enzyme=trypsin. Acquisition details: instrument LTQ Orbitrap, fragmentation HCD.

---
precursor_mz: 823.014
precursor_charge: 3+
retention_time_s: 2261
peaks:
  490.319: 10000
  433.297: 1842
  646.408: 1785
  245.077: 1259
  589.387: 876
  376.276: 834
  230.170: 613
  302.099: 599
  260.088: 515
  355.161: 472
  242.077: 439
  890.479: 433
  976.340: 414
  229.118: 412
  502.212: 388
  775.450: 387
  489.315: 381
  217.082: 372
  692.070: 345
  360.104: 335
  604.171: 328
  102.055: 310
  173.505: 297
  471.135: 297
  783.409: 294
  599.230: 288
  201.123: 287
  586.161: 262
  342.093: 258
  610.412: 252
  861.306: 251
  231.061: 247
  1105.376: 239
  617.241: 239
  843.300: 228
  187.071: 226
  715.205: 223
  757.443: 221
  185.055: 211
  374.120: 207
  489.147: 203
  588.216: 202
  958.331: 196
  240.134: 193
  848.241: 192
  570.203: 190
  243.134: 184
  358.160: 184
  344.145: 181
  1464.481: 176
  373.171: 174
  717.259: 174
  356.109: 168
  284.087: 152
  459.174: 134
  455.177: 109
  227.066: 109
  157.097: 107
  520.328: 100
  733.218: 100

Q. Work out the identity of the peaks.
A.
  102.055 immonium E
  157.097 int. GV
  187.071 int. EG
  201.123 int. SL
  217.082 int. ED-28
  227.066 int. ED-18
  229.118 int. DL
  230.170 intact tag
  231.061 int. DD
  242.077 b3-18
  243.134 int. LE
  245.077 int. ED
  260.088 b3
  284.087 int. DEG-18
  302.099 int. DEG
  342.093 int. EDD-18
  344.145 int. DDL
  355.161 b4-18
  356.109 int. EDE-18
  358.160 int. LED
  360.104 int. EDD
  373.171 b4
  374.120 int. EDE
  376.276 y1
  433.297 y2
  459.174 int. DDLD
  489.147 int. EDDE
  490.319 y3
  502.212 b5
  589.387 y4
  599.230 b6-18
  617.241 b6
  646.408 y5
  757.443 y6-18
  775.450 y6
  843.300 b8-18
  861.306 b8
  890.479 y7
  958.331 b9-18
  976.340 b9
  1105.376 b10
  1464.481 b13

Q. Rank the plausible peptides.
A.
#1 DGSLEDDEDEEDDLDEGVGGK(+229.16) (very strong)

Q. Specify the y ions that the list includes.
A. y1, y2, y3, y4, y5, y6 and y7.

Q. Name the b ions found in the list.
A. b3, b4, b5, b6, b8, b9, b10 and b13.

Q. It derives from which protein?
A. General transcription factor 3C polypeptide 1 (GTF3C1, Q12789), residues 1609 to 1629.